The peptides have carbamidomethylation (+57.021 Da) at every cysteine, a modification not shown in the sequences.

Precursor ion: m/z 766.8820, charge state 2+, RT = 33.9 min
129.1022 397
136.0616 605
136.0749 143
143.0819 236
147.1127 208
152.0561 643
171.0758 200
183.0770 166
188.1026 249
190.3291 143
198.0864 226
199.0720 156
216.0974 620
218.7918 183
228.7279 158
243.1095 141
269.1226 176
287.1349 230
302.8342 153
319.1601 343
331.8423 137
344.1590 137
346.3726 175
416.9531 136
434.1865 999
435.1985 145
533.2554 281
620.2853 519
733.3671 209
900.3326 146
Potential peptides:
- NTAQNTGLISVN(+0.98)GDK | confident, 99%
Elemental formula: C62H105N19O26 | Monoisotopic mass: 1531.7478 Da | Precursor mass error: +1.1 ppm | Explained intensity: 58% | Bonds covered: 8 of 14 | Protein: Endo-1,3(4)-beta-glucanase (PROFUN_00275, A0A2P6NXX2) | Protein positions: 164-178 | Protein's organism: Planoprotostelium fungivorum | Observed mass: 1531.749 Da
Explained peaks: 147.11 y1 | 319.16 y3 | 434.19 y4 | 533.26 y5 | 620.29 y6 | 733.37 y7 | 216.10 b2 | 287.13 b3 | 129.10 y1-H2O | 198.09 b2-H2O | 199.07 b2-NH3 | 269.12 b3-H2O | 188.10 a2 | 243.11 int. QN

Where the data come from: The protease used was trypsin. Measurements were performed with Q Exactive HF as the instrument.